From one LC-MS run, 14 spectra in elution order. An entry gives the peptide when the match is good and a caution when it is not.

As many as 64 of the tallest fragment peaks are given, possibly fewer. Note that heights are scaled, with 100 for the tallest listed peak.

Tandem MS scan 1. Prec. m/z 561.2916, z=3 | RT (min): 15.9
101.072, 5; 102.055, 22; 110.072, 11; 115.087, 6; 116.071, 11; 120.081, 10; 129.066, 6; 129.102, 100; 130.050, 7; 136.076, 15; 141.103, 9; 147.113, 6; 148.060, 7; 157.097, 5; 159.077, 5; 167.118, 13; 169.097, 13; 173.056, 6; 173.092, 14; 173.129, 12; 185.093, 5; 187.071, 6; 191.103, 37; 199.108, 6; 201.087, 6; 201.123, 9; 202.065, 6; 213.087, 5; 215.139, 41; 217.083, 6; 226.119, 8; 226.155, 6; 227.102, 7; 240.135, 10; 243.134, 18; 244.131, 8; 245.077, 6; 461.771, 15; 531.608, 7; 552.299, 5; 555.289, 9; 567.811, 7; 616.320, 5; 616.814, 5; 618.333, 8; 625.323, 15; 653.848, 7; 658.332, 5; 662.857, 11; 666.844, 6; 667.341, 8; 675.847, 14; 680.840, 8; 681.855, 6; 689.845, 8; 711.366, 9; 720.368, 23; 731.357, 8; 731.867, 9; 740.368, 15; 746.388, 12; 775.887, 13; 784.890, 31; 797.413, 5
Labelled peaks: 191.103: y2; 662.857: y11++; 720.368: y12++; 784.890: y13++; 243.134: b2; 746.388: b12++; 173.092: y2-H2O; 653.848: y11-H2O++; 711.366: y12-H2O++; 775.887: y13-H2O++; 215.139: a2; 555.289: parent-H2O+++; 102.055: immonium E; 120.081: immonium F
Top candidate: IEDKADRKKMFETA
ID confidence: fairly high, 90%
Other contenders: none in contention
Share of listed intensity explained: 35%

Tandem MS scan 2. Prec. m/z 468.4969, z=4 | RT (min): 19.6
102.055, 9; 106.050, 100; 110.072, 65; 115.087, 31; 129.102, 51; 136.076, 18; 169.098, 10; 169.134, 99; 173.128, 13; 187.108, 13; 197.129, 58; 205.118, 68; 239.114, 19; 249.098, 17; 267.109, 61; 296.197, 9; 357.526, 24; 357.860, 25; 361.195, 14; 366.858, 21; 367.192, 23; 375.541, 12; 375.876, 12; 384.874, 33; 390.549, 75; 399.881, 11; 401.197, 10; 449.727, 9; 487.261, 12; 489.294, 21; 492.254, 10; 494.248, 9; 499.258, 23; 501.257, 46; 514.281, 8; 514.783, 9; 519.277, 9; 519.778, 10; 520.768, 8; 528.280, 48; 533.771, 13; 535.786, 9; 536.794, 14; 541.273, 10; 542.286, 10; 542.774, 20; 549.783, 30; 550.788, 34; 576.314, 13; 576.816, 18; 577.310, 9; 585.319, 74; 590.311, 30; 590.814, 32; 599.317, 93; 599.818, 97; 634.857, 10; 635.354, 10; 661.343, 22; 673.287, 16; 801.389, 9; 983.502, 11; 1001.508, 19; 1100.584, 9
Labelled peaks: 489.294: y3; 661.343: y5; 520.768: b9++; 129.102: y1-H2O; 102.055: immonium E
Top candidate: KEVKEEPAEAVGDWRK
ID confidence: low, 60%
Other contenders: none in contention

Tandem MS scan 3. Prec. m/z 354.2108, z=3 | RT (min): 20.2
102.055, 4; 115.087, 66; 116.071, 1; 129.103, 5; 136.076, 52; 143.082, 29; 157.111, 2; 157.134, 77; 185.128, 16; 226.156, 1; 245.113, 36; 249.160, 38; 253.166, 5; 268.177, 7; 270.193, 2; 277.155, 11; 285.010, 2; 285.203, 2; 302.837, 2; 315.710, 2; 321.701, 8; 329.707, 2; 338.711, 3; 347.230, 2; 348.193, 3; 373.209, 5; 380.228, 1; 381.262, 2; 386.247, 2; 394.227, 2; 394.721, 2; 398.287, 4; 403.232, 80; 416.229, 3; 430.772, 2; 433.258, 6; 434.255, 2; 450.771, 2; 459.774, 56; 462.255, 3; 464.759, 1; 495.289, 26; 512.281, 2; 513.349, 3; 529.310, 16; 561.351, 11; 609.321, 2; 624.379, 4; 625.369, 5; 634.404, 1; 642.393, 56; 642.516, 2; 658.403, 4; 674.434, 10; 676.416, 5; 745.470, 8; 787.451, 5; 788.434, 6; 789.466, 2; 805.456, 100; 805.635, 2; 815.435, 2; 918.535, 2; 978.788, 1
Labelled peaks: 245.113: y2; 373.209: y3; 529.310: y4; 642.393: y5; 321.701: y5++; 805.456: y6; 403.232: y6++; 918.535: y7; 459.774: y7++; 495.289: y8++; 143.082: b2; 512.281: y4-NH3; 624.379: y5-H2O; 625.369: y5-NH3; 787.451: y6-H2O; 788.434: y6-NH3; 394.227: y6-H2O++; 394.721: y6-NH3++; 450.771: y7-H2O++; 115.087: a2; 157.134: int(AL-CO); 185.128: int(AL); 226.156: int(KP); 249.160: int(LY-CO); 270.193: int(LR); 277.155: int(LY); 285.203: int(RK); 348.193: int(ALY); 398.287: int(LRK); 433.258: int(YLR); 561.351: int(YLRK); 102.055: immonium E; 136.076: immonium Y
Top candidate: AALYLRKPE
ID confidence: high, 99%
Other contenders: none in contention
Share of listed intensity explained: 89%

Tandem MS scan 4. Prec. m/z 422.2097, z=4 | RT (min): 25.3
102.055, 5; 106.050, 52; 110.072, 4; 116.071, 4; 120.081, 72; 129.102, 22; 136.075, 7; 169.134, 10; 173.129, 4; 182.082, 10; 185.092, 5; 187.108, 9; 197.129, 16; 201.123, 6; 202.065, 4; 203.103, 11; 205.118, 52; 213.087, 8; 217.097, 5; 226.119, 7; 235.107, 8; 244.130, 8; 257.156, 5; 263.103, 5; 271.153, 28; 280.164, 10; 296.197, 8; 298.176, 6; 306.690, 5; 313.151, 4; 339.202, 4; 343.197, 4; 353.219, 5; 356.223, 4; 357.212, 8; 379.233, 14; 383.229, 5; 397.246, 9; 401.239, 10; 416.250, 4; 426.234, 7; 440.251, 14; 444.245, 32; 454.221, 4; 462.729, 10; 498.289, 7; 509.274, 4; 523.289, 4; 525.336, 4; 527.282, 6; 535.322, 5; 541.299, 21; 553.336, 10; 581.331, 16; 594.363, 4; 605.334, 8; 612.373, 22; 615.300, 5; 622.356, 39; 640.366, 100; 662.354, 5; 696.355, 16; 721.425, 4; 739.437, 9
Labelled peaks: 462.729: y8++; 357.212: b3; 615.300: b5; 454.221: y8-NH3++; 339.202: b3-H2O; 102.055: immonium E; 110.072: immonium H; 120.081: immonium F
Top candidate: KVEEEFPDLSKHNN
ID confidence: low, 60%
Other contenders: none in contention

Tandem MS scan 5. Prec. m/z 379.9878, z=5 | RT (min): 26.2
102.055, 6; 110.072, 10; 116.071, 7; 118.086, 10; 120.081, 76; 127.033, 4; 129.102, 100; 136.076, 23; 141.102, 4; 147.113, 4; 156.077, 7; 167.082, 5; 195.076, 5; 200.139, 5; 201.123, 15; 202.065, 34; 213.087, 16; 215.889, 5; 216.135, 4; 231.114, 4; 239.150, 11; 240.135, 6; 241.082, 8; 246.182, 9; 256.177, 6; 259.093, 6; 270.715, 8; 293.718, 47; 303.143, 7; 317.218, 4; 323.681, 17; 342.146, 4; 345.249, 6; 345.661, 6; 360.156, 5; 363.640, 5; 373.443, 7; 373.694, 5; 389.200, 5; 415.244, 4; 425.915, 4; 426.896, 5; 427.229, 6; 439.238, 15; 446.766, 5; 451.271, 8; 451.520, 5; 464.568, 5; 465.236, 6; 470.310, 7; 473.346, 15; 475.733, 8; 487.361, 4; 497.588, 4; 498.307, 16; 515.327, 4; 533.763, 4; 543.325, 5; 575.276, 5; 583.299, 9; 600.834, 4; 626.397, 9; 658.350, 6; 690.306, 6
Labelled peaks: 118.086: y1; 246.182: y2; 317.218: y3; 475.733: y8++; 583.299: y10++; 389.200: y10+++; 426.896: y11+++; 465.236: y12+++; 497.588: y13+++; 259.093: b2; 241.082: b2-H2O; 102.055: a1; 360.156: int(FPD); 110.072: immonium H; 120.081: immonium F; 427.229: y11+++ iso1
Top candidate: EEFPDLSKHNNHMAKV
ID confidence: high, 99%
Other contenders: none in contention
Share of listed intensity explained: 26%

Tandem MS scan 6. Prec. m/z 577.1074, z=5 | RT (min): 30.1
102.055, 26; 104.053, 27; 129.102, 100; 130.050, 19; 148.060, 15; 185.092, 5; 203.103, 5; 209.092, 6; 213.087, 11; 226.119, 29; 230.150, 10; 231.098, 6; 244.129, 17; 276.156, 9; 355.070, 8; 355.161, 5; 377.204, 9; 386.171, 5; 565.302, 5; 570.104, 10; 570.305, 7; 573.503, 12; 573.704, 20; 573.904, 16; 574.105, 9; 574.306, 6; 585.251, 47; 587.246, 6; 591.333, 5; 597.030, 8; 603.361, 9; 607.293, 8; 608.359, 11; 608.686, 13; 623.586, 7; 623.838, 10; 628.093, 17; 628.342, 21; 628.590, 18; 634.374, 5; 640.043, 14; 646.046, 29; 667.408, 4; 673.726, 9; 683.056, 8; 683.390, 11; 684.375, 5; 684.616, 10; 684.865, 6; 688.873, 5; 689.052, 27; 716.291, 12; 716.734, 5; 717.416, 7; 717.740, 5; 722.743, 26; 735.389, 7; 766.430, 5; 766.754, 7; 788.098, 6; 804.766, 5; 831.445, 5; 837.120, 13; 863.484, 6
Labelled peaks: 148.060: y1; 276.156: y2; 377.204: y3; 607.293: y5; 735.389: y6; 863.484: y7; 603.361: y10++; 667.408: y11++; 646.046: y16+++; 722.743: y18+++; 766.430: y19+++; 804.766: y20+++; 837.120: y21+++; 130.050: b1; 585.251: b5; 716.291: b6; 355.161: b3-H2O; 102.055: a1; 573.503: parent-H2O^5; 573.704: parent-NH3^5; 185.092: int(PD-CO); 203.103: int(TE-CO); 213.087: int(PD); 230.150: int(KT); 231.098: int(TE); 244.129: int(DK); 104.053: immonium M; 573.904: parent-NH3^5 iso1; 574.105: parent-NH3^5 iso2; 574.306: parent-NH3^5 iso3
Top candidate: [Acetyl]-SDKPDMTEIARFDKTKLKKTETKE
ID confidence: high, 99%
Other contenders: none in contention
Share of listed intensity explained: 48%

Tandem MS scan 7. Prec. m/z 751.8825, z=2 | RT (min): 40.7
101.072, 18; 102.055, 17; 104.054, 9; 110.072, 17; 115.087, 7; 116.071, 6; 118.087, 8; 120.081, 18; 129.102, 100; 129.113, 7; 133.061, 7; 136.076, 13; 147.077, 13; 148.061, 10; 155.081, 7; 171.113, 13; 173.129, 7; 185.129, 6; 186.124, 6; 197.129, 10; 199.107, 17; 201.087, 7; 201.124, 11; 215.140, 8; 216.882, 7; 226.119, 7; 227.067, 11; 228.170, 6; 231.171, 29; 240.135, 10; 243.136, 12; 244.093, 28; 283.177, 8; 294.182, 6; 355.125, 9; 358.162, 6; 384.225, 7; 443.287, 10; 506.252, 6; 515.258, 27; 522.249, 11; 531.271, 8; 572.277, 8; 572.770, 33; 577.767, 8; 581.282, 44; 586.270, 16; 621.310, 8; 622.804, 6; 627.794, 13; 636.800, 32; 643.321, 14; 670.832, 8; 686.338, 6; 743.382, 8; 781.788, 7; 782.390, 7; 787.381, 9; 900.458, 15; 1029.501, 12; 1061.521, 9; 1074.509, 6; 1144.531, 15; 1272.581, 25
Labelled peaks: 118.087: y1; 231.171: y2; 199.107: b2; 384.225: b4; 515.258: b5; 643.321: b6; 787.381: b8; 900.458: b9; 1029.501: b10; 1144.531: b11; 572.770: b11++; 1272.581: b12; 636.800: b12++; 586.270: y5-NH3; 506.252: b10-H2O++; 627.794: b12-H2O++; 171.113: a2; 283.177: int(PGK); 358.162: int(LED); 101.072: immonium Q; 102.055: immonium E; 104.054: immonium M
Top candidate: TPGKMQGSLEDQIV
ID confidence: high, 99%
Other contenders: none in contention
Share of listed intensity explained: 40%

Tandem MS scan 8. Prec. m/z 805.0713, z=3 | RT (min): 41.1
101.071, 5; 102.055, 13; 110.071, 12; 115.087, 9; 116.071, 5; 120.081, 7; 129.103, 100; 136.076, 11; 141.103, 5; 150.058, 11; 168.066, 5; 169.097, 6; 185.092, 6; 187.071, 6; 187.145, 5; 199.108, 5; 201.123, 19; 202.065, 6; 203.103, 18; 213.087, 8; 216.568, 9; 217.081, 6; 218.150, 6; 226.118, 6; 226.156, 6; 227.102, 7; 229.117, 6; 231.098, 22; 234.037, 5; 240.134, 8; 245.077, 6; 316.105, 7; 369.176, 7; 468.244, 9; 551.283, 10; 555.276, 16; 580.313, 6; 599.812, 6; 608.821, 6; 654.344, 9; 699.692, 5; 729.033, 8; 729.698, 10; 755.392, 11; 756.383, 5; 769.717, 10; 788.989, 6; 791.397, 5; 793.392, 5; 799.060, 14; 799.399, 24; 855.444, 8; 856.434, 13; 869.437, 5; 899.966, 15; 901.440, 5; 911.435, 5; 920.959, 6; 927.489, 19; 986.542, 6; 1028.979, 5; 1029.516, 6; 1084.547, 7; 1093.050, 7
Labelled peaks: 218.150: y2; 580.313: y9++; 899.966: y16++; 1093.050: y19++; 729.033: y19+++; 229.117: b2; 1084.547: y19-NH3++; 468.244: b4-H2O; 911.435: b16-NH3++; 102.055: a1; 201.123: a2; 799.060: parent-H2O+++; 799.399: parent-NH3+++; 369.176: int(PAEA)
Top candidate: EVKEEPAEAVGDWRKNIEDKA
ID confidence: low, 60%
Other contenders: none in contention

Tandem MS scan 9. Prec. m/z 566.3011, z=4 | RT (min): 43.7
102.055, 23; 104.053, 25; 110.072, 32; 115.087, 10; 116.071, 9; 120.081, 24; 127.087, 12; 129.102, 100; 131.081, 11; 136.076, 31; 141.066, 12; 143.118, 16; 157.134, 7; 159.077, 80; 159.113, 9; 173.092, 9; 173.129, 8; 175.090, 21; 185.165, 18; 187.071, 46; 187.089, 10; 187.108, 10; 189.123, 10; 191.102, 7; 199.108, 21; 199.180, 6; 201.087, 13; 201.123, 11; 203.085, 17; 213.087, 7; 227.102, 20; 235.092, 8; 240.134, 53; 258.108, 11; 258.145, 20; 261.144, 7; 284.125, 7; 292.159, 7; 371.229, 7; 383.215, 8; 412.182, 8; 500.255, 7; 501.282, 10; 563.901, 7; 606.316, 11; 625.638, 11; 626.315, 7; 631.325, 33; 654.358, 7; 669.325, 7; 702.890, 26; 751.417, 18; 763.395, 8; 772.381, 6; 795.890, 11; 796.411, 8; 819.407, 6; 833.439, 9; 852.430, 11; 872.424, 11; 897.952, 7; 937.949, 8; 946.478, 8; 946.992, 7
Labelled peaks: 189.123: y2; 833.439: y15++; 897.952: y16++; 946.478: y17++; 631.325: y17+++; 159.077: b2; 258.145: b3; 371.229: b4; 654.358: b7; 852.430: b16++; 796.411: y14-NH3++; 141.066: b2-H2O; 240.134: b3-H2O; 131.081: a2; 284.125: int(PEG); 412.182: int(PEGQ); 102.055: immonium E; 104.053: immonium M; 120.081: immonium F
Top candidate: ASVIPEGQFMDNKKASEKLLG
ID confidence: fairly high, 90%
Other contenders: none in contention
Share of listed intensity explained: 36%

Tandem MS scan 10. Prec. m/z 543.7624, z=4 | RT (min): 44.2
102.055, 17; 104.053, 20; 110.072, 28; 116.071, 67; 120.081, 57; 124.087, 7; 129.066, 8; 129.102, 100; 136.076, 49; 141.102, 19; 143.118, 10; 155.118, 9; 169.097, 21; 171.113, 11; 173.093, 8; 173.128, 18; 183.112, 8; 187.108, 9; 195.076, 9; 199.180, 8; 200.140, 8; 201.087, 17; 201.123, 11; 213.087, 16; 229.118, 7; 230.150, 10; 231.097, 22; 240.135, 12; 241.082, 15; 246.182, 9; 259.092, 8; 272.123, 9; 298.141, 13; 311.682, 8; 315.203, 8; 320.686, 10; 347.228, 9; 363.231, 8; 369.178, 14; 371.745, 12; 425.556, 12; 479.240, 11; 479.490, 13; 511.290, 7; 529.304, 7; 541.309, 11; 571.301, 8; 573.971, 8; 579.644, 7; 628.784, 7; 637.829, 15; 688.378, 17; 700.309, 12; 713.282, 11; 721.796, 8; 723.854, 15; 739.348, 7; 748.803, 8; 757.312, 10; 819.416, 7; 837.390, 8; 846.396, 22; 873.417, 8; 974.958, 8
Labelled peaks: 637.829: y10++; 425.556: y10+++; 723.854: y12++; 479.240: y17++++; 259.092: b2; 241.082: b2-H2O; 102.055: a1; 231.097: a2; 479.490: y17++++ iso1
Top candidate: EEPAEAVGDWRKNIEDKAD
ID confidence: low, 60%
Other contenders: none in contention

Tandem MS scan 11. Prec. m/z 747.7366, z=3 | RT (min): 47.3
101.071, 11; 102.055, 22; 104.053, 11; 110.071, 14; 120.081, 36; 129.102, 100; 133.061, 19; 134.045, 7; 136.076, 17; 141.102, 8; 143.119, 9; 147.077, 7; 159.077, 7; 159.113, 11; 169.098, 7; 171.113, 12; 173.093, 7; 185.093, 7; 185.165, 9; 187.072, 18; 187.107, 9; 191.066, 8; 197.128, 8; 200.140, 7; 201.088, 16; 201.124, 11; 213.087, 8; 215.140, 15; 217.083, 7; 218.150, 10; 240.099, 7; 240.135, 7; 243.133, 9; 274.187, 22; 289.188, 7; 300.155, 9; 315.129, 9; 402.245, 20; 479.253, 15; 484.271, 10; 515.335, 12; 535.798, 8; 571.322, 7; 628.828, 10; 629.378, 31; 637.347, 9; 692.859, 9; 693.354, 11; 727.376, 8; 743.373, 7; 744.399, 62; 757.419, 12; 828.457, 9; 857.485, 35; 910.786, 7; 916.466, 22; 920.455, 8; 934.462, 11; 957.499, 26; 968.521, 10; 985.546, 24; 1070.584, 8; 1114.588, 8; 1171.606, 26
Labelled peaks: 274.187: y2; 402.245: y3; 515.335: y4; 629.378: y5; 744.399: y6; 857.485: y7; 985.546: y8; 1114.588: y9; 1171.606: y10; 129.102: b2++; 571.322: b5; 757.419: b7; 828.457: b8; 957.499: b9; 479.253: b9++; 1070.584: b10; 535.798: b10++; 628.828: b12++; 692.859: b13++; 727.376: y6-NH3; 968.521: y8-NH3; 484.271: y8-H2O++; 920.455: y17-NH3++; 143.119: int(VA-CO); 159.077: int(AD-CO); 159.113: int(SV-CO); 169.098: int(SV-H2O); 171.113: int(VA); 173.093: int(AE-CO); 187.072: int(AD); 187.107: int(SV); 201.088: int(AE); 215.140: int(EL-CO); 243.133: int(EL); 300.155: int(VAE); 315.129: int(QAD); 101.071: immonium Q; 102.055: immonium E
Top candidate: KKQADSVAELGEQIDNLQRV
ID confidence: high, 99%
Other contenders: none in contention
Share of listed intensity explained: 70%

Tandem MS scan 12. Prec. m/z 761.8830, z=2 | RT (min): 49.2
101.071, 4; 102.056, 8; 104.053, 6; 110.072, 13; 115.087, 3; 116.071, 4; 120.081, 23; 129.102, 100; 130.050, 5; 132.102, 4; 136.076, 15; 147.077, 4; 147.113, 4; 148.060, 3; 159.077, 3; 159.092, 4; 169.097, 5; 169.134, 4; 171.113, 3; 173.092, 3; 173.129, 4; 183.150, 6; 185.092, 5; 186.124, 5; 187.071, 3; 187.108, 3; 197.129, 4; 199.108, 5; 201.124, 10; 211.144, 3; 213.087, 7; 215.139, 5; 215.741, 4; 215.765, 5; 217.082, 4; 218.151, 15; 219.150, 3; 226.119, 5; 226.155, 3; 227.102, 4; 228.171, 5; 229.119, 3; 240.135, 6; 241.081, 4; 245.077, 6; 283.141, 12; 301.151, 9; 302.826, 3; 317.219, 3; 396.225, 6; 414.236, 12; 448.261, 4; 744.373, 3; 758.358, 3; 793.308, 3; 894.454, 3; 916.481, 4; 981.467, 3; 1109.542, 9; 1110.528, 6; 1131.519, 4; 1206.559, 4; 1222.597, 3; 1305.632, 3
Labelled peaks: 218.151: y2; 317.219: y3; 448.261: y4; 981.467: y9; 1109.542: y11; 1222.597: y12; 301.151: b3; 414.236: b4; 1206.559: b12; 1305.632: b13; 201.124: y2-NH3; 283.141: b3-H2O; 396.225: b4-H2O; 102.056: immonium E; 104.053: immonium M; 120.081: immonium F
Top candidate: DGKIGADEFAAMVKA
ID confidence: fairly high, 90%
Other contenders: none in contention
Share of listed intensity explained: 29%

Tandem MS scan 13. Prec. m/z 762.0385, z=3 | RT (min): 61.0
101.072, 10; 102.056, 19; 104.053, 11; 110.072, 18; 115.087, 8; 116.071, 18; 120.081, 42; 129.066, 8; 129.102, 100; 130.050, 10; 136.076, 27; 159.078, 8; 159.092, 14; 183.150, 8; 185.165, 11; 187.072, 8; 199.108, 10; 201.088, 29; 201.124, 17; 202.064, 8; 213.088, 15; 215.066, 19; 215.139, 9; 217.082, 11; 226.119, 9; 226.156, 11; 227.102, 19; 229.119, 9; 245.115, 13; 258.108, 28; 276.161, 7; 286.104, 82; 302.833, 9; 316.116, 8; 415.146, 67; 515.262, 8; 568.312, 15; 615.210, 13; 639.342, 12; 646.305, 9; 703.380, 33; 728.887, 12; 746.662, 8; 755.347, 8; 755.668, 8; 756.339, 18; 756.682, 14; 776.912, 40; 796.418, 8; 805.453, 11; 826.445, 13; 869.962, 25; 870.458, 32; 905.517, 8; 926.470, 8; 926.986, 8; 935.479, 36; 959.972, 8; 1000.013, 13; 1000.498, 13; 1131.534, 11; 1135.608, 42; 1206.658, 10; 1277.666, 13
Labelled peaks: 276.161: y2; 1135.608: y9; 568.312: y9++; 1206.658: y10; 1277.666: y11; 639.342: y11++; 703.380: y13++; 776.912: y14++; 826.445: y15++; 869.962: y16++; 935.479: y17++; 1000.013: y18++; 215.066: b2; 286.104: b3; 415.146: b4; 130.050: y1-H2O; 926.470: y17-H2O++; 615.210: b6-H2O; 187.072: a2; 258.108: a3; 101.072: int(GA-CO); 129.066: int(GA); 201.088: int(AE); 316.116: int(DAE); 102.056: immonium E; 104.053: immonium M; 120.081: immonium F; 136.076: immonium Y; 870.458: y16++ iso1
Top candidate: [Acetyl]-GDAEMSVFGAAAPYLRKSDKE
ID confidence: high, 99%
Other contenders: none in contention
Share of listed intensity explained: 59%

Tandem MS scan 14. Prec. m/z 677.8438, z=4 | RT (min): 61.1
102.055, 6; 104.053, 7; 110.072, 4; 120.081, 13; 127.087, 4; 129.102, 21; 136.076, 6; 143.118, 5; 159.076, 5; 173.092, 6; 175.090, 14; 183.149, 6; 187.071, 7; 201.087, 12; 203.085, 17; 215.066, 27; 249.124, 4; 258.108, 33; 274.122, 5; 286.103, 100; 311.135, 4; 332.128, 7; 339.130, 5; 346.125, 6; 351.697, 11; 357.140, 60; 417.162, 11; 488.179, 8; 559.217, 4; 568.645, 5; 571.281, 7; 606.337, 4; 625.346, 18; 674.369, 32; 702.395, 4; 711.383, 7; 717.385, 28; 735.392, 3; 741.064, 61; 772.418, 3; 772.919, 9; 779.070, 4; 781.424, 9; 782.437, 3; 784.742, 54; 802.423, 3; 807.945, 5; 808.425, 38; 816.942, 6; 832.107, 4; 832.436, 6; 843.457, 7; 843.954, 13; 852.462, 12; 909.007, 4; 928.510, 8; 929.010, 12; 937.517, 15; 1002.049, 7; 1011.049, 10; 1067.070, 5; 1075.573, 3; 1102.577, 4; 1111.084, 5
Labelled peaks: 702.395: y5; 351.697: y5++; 781.424: y12++; 816.942: y13++; 852.462: y14++; 568.645: y14+++; 909.007: y15++; 606.337: y15+++; 937.517: y16++; 625.346: y16+++; 1011.049: y17++; 674.369: y17+++; 1075.573: y18++; 717.385: y18+++; 1111.084: y19++; 741.064: y19+++; 784.742: y20+++; 808.425: y21+++; 832.107: y22+++; 215.066: b2; 286.103: b3; 357.140: b4; 488.179: b5; 559.217: b6; 772.418: y12-H2O++; 772.919: y12-NH3++; 807.945: y13-H2O++; 843.457: y14-H2O++; 843.954: y14-NH3++; 928.510: y16-H2O++; 929.010: y16-NH3++; 1002.049: y17-H2O++; 1067.070: y18-NH3++; 1102.577: y19-NH3++; 339.130: b4-H2O; 187.071: a2; 258.108: a3; 173.092: int(AE-CO); 175.090: int(AM-CO); 201.087: int(AE); 203.085: int(AM); 274.122: int(AAM); 332.128: int(MAE); 102.055: immonium E; 104.053: immonium M; 120.081: immonium F; 136.076: immonium Y; 832.436: y22+++ iso1
Top candidate: [Acetyl]-GDAAMAEFGLAAPYLRKSDRERLE
ID confidence: high, 99%
Other contenders: none in contention
Share of listed intensity explained: 88%

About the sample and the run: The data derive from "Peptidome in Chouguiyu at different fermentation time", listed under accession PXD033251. Taxonomy: Siniperca chuatsi. The study profiles the peptidome of Chouguiyu, a traditional fermented mandarin fish, after 0, 4 and 8 days of fermentation, with three samples per time point. It aims to identify ACE inhibitory peptides, their precursor proteins, and the microbes whose proteases may form them. Conditions of this sample: material: fermented fish (Chouguiyu); treatment: spontaneous fermentation; time: 8 days fermentation; extract: peptide extract (0.01 M HCl, ethanol deproteinised). Protease digestion: not performed. Acquisition: HCD on Q Exactive HF.